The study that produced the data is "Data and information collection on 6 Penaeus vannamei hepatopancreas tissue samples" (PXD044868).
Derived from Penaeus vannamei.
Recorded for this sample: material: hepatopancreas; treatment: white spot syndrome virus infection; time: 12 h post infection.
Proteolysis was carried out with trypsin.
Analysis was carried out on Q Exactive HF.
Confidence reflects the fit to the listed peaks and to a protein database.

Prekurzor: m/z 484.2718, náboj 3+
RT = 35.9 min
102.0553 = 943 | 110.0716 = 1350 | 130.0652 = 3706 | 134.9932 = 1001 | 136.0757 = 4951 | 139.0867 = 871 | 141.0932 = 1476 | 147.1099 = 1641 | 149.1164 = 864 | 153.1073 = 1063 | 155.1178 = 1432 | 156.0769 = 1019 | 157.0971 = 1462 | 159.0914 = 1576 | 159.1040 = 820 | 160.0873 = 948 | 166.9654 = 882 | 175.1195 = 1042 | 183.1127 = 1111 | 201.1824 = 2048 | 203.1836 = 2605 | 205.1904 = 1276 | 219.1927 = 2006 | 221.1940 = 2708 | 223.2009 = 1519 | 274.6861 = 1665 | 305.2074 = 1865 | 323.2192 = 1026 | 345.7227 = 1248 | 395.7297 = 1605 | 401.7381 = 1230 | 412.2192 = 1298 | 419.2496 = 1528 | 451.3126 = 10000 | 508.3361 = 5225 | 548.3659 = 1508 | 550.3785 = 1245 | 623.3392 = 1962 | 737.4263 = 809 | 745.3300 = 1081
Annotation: y1 +K[iTRAQ8plex] (451.31) | y2 +G (508.34) | immonium E (102.06)
Candidates, best first:
  TGVDTLENLGK[iTRAQ8plex] (prob. 60%)